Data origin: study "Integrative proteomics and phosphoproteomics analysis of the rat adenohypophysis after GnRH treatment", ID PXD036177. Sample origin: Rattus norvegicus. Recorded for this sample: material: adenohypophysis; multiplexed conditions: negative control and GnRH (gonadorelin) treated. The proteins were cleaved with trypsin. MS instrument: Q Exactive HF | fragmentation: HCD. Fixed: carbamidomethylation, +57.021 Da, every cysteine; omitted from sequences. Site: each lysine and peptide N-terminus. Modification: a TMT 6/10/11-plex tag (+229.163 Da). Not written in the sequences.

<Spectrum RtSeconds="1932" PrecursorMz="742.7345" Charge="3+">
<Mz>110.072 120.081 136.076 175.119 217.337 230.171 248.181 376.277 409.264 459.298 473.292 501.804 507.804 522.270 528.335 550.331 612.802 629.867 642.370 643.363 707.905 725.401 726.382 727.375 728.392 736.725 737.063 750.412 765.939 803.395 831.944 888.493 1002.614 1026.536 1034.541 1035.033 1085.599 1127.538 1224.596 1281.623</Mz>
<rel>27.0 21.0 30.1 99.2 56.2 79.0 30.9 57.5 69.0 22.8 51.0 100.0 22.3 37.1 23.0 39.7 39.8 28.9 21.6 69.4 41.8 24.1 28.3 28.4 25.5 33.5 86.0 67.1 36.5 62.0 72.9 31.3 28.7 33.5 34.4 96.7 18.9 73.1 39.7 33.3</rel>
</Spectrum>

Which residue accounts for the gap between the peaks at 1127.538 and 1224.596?
The residue matching the gap of 97.058 is proline (P), residue mass 97.053.

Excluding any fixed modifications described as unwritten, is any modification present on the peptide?
No reportable modification.

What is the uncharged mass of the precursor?
The value is 2225.182 Da, the product of (m/z − 1.00728) and 3.

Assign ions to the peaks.
175.119  y1 +R
727.375  y5
1127.538  y9
1224.596  y10 +P
612.802  y10++
1281.623  y11 +G
409.264  b3++ +KTE
473.292  b4++ +Q
1002.614  b5 +G
501.804  b5++
550.331  b6++ +P
642.370  b8++ +PS
750.412  b10++ +SE
831.944  b11++ +Y
888.493  b12++ +I
1026.536  b14++ +FE
736.725  prec-H2O+++
737.063  prec-NH3+++
120.081  immonium F
136.076  immonium Y
230.171  cleaved tag

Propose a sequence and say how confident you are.
KTEQGPPSSEYIFER
Match confidence: 99%

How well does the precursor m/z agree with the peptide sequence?
We calculate m/z 742.7317, so the error is +3.7 ppm.